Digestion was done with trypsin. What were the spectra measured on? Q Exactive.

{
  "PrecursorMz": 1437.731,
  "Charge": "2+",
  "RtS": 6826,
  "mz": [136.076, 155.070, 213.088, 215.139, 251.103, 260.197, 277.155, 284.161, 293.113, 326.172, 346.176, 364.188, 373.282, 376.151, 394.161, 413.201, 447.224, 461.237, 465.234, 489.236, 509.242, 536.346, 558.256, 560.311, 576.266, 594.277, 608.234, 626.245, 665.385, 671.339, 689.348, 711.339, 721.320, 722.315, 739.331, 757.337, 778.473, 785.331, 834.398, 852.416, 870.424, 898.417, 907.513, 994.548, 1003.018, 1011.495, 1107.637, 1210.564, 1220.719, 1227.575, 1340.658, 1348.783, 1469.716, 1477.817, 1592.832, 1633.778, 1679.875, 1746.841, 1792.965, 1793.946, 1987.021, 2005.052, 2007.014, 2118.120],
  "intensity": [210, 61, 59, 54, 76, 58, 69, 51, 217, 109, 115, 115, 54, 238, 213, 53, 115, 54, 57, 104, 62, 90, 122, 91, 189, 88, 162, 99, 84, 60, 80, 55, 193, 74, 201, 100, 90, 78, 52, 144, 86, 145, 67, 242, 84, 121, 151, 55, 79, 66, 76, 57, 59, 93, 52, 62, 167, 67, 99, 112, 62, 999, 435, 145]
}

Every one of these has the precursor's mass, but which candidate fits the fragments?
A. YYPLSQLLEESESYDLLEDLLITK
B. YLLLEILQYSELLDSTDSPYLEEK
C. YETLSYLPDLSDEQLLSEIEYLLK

(C)

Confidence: 99%
Ion assignments: y(17) (2005.052), y(8) (994.548), b(3)-H2O (376.151), b(2) (293.113), b(3) (394.161), imm Y (136.076), b(6)-H2O (739.331), b(5)-H2O (576.266), y(14) (1679.875), y(9) (1107.637), y(18) (2118.120), b(7)-H2O (852.416), internal LSY (364.188), internal LSY-H2O (346.176), internal LPD (326.172), b(4)-H2O (489.236), b(6) (757.337), y(15) (1792.965), y(12) (1477.817), y(6) (778.473), y(4) (536.346), b(5) (594.277), b(7) (870.424), y(5) (665.385), y(17)^2+ (1003.018), y(10) (1220.719), internal SY (251.103), internal YL (277.155), y(7) (907.513), y(17)-H2O (1987.021), internal PD (213.088), y(2) (260.197), internal TLSY (465.234), y(11) (1348.783), y(3) (373.282), internal SYLP (461.237), internal TL (215.139), internal PDLS (413.201), y(13) (1592.832)